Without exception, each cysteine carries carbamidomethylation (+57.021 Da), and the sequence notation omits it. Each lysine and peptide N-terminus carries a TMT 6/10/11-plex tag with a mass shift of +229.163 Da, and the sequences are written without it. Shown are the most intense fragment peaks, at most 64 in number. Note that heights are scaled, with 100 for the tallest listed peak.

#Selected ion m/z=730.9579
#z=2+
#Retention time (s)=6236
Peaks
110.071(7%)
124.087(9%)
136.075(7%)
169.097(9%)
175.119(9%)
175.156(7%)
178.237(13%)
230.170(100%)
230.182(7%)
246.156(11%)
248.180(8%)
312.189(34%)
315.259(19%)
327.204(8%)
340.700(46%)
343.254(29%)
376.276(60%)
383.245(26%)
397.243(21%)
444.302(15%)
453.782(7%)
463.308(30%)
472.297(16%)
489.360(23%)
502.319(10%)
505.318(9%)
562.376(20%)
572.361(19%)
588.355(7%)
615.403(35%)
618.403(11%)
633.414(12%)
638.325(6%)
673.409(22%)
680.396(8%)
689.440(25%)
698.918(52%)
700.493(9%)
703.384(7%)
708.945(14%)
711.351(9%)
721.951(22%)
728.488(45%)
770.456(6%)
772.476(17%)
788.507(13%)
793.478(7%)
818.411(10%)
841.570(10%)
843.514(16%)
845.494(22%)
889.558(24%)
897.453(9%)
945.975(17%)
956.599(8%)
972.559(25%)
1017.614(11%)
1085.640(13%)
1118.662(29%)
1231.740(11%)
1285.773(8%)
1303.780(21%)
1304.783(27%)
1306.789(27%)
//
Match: LTQTVAELK
How sure: almost certain, 99%
Modified residues: only the fixed ones
Monoisotopic mass: 1459.9016 Da
Precursor error: -0.2 ppm
Share of listed intensity explained: 41%
Bond coverage: 8 of 8
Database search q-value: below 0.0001
Source protein: Ubiquitin-like protein ISG15 (ISG15, B3IX46)
Protein positions: 100-108
Measured neutral mass: 1459.901 Da
Order taken from the database: none
Fragment ions:
- 230.170: cleaved tag
- 315.259: a1
- 343.254: b1
- 376.276: y1
- 444.302: b2
- 489.360: y2
- 572.361: b3
- 618.403: y3
- 673.409: b4
- 689.440: y4
- 721.951: precursor-18(2+)
- 772.476: b5
- 788.507: y5
- 843.514: b6
- 889.558: y6
- 972.559: b7
- 1017.614: y7
- 1085.640: b8
- 1118.662: y8

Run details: The sample derives from Felis catus. The protease here was trypsin. MS/MS acquired on Orbitrap Fusion Lumos.